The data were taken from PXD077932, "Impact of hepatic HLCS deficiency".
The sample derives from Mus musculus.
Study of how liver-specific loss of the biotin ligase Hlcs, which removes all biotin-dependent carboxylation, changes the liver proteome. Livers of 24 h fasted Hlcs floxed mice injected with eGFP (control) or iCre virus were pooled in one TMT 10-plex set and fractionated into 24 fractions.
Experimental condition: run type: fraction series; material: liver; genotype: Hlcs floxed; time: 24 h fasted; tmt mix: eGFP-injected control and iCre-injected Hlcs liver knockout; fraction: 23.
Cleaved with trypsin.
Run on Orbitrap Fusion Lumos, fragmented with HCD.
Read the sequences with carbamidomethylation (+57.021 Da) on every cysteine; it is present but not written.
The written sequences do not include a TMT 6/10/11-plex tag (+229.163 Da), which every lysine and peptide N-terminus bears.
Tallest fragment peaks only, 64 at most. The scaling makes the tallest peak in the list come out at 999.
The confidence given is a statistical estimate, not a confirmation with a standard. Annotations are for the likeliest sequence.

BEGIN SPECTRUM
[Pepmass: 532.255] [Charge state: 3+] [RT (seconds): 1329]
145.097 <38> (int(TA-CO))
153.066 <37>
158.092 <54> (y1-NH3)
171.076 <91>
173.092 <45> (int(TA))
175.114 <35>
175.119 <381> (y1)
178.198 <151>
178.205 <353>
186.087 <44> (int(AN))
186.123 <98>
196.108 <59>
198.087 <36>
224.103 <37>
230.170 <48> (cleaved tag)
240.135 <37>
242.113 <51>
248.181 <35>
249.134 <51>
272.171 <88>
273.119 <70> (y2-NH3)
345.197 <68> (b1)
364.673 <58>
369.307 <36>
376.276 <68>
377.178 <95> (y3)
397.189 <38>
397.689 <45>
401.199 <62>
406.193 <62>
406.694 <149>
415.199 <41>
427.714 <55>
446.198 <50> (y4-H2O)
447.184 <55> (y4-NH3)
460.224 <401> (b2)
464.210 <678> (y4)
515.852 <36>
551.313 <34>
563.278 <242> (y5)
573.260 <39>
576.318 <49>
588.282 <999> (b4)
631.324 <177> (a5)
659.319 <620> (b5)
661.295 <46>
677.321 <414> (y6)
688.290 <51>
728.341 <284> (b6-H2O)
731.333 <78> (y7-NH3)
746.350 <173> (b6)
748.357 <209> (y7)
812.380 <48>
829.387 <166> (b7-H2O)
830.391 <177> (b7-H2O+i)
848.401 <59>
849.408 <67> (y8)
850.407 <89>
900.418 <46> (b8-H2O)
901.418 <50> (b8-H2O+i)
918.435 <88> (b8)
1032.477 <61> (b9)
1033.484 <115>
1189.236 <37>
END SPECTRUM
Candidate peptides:
- DDAGASTANVSSDR (99%)
Mods: only the fixed ones
Elemental formula: C59[13C]4H104N19[15N]O28
Monoisotopic mass: 1593.7433 Da
Matched intensity: 71%
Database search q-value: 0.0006
Protein match: Coiled-coil domain-containing protein 43 (Ccdc43, Q9CR29)
Position in protein: 147-160
Species: Mus musculus
Observed mass: 1593.743 Da